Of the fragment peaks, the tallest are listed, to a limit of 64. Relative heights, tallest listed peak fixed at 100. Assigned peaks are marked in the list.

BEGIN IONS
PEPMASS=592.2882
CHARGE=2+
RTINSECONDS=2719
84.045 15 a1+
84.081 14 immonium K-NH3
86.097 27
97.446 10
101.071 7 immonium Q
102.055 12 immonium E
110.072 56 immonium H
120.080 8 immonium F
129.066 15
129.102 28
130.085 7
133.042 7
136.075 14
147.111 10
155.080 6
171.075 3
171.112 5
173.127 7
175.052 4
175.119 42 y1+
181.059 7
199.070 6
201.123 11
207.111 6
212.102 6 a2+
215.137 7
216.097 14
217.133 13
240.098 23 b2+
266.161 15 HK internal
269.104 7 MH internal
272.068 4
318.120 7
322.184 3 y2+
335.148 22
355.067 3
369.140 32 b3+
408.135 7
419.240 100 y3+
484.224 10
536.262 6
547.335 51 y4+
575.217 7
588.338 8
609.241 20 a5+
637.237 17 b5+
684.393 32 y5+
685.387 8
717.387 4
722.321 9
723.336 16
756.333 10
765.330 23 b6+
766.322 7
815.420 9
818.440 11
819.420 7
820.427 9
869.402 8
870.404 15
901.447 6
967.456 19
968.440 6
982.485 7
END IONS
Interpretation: (pyro)-QQEMHKPFR
Probability correct: 99%
Other contenders: none found
PTMs: cyclisation to pyroglutamate on the N-terminus; Elemental formula: C52H78N16O14S; Theoretical neutral mass: 1182.5604 Da; Backbone bonds with an ion: 7 of 8; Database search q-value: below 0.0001; Precursor neutral mass: 1182.562 Da

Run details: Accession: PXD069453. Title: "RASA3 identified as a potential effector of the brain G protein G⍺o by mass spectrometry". Sample: Mus musculus. Conditions of this sample: material: whole brain lysate immunoprecipitate; treatment: anti-Gαo IP, GDP; dose: 100 µM nucleotide; extract: gel plug in-gel tryptic digest. Proteins were digested with trypsin. Mass spectrometer: Q Exactive Plus. Fragmentation method: HCD.